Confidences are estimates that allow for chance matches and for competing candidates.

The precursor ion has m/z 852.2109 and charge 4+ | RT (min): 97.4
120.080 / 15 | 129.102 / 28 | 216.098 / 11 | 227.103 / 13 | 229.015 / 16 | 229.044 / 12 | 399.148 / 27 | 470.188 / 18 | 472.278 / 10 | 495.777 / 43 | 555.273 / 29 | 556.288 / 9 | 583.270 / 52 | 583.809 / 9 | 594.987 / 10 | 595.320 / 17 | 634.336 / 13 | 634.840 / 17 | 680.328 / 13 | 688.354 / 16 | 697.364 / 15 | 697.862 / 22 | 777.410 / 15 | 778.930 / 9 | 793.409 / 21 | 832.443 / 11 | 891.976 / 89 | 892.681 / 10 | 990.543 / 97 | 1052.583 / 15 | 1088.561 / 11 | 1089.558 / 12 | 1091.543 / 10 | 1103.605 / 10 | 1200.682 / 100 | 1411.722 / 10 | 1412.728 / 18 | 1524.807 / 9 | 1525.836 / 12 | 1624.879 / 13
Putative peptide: KLTFFNSTLNTSGLVPEGDALPIPGAHRPGVVT - 90%
Modifications: none | Chemical formula: C154H245N41O46 | Error: +1.5 ppm | Explained intensity: 70% | Order taken from the database: K1-L9, S12-G13, P16-E17, G18-L21, P22-I23, P24-R28, P29-T33
Fragment annotation:
| m/z | ion |
|---|---|
| 1200.682 | y12 |
| 990.543 | y10 |
| 891.976 | y18^2 |
| 583.270 | int(PEGDAL) |
| 495.777 | y10^2 |
| 399.148 | int(PEGD) |
| 697.862 | b13-H2O^2 isotope |
| 470.188 | int(PEGDA) |
| 595.320 | y18^3 isotope |
| 634.840 | b11^2 isotope |
| 697.364 | b13-H2O^2 |
| 1052.583 | b9 |
| 120.080 | imm F |
| 634.336 | b11^2 |
| 227.103 | int(PE) |
| 216.098 | int(NT) |
| 1411.722 | b13 |
| 594.987 | y18^3 |
| 472.278 | y5 |
| 583.809 | b10^2 |
| 778.930 | y16^2 |
| 1524.807 | b14 |
Probable co-eluting peptide: KDVSSLFPDVVNC(+57.02)MQTDNLELK (3+), giving b7 777.410, y7 832.443, b10 1088.561, y9 1091.543

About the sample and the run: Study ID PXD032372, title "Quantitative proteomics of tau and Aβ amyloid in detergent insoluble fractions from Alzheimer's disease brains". Biological source: Homo sapiens. Cleaved with Lys-N. Setup: Orbitrap Eclipse, HCD.